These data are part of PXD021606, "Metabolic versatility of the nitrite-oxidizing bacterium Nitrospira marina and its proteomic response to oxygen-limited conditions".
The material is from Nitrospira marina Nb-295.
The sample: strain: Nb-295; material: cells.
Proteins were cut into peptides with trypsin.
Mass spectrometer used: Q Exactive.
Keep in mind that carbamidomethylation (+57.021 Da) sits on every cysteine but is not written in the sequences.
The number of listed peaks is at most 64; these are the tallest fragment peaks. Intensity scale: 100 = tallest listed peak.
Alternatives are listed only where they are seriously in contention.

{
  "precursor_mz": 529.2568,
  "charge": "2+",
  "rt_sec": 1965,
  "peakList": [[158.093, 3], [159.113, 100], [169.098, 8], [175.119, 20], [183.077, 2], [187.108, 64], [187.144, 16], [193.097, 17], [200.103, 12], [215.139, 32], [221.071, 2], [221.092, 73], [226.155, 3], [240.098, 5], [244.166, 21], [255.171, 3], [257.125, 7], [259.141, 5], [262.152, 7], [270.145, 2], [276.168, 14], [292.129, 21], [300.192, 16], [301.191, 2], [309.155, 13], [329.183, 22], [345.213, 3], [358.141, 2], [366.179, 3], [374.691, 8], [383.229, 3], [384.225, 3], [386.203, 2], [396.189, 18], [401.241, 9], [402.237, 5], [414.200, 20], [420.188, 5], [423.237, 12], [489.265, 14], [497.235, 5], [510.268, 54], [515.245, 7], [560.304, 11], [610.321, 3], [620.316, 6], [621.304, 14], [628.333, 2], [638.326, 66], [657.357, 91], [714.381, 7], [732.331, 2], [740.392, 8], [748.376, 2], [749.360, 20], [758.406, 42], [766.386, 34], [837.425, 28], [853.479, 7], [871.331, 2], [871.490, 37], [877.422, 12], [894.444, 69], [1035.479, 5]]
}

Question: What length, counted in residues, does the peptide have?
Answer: Residues: 9.

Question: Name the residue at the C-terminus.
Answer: Arginine, written R.

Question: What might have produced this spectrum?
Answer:
- YGAQQSFTR: very strong, 99%

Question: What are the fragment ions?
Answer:
175.119  y(1)
276.168  y(2)
423.237  y(3)
510.268  y(4)
638.326  y(5)
766.386  y(6)
837.425  y(7)
894.444  y(8)
221.092  b(2)
292.129  b(3)
420.188  b(4)
158.093  y(1)-17
259.141  y(2)-17
620.316  y(5)-18
621.304  y(5)-17
748.376  y(6)-18
749.360  y(6)-17
374.691  y(6)-18^2
877.422  y(8)-17
193.097  a(2)
200.103  internal AQ
257.125  internal QQ

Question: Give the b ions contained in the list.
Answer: b2, b3 and b4.

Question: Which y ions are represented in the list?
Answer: y1, y2, y3, y4, y5, y6, y7 and y8.